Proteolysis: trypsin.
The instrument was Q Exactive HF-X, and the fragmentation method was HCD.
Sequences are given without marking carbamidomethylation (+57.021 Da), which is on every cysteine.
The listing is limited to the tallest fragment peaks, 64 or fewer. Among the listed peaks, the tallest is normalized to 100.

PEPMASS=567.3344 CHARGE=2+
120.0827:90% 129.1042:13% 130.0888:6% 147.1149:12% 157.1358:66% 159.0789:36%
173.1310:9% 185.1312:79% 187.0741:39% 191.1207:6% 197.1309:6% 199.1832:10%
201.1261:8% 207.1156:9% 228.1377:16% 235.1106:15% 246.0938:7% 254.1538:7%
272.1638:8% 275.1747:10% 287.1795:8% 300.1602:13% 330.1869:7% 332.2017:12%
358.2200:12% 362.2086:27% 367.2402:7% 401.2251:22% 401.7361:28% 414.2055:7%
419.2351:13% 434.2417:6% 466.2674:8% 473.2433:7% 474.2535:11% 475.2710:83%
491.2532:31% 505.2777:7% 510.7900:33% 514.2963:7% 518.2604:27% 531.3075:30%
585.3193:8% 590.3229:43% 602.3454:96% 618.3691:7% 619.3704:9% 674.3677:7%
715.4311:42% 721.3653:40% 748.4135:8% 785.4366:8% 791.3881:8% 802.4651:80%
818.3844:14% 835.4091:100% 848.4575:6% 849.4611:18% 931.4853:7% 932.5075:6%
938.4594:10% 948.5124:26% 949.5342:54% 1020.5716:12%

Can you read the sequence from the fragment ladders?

Converting the precursor at m/z 567.3344 (2+) to neutral mass gives 1132.654 Da.

In the y series, reading runs from the C-terminus and begins at water plus a proton (19.018):
y1 147.1149: +128.0971 = K
y? 531.3075: +384.1926 = a gap of unknown composition
y? 602.3454: +71.0379 = A
y? 715.4311: +113.0857 = L/I
y? 802.4651: +87.0340 = S
y? 949.5342: +147.0691 = F
y? 1020.5716: +71.0374 = A
MH+ exceeds the last y ion by 113.09, corresponding to L/I

The b-ion series, read from the N-terminus, with a start of 1.007 (one proton):
b2 185.1312: +184.1239 = possibly A + L/I
b3 332.2017: +147.0705 = F
b4 419.2351: +87.0334 = S

So far the sequence reads LAFSLA[384.1926]K, with masses in place of the unread parts. L stands for leucine or isoleucine, which have the same mass.

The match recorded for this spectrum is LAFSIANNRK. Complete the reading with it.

NNR accounts for the 384.1926 gap (calc. 384.187).
Calculated mass 1132.635 Da; observed 1132.654 Da.

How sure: 99%
Annotation: 120.08 -> immonium F, 129.10 -> y1-H2O, 130.09 -> y1-NH3, 147.11 -> y1, 157.14 -> a2, 173.13 -> internal-SI-CO, 185.13 -> b2, 201.13 -> internal-SI, 207.12 -> internal-FS-CO, 235.11 -> internal-FS, 254.15 -> internal-SIA-H2O, 272.16 -> internal-SIA, 332.20 -> b3, 358.22 -> y6²⁺, 401.23 -> b4-H2O, 401.74 -> y7²⁺, 419.24 -> b4, 466.27 -> y8-H2O²⁺, 475.27 -> y8²⁺, 510.79 -> y9²⁺, 531.31 -> y4, 585.32 -> y5-NH3, 602.35 -> y5, 715.43 -> y6, 785.44 -> y7-NH3, 802.47 -> y7, 932.51 -> y8-NH3, 949.53 -> y8, 1020.57 -> y9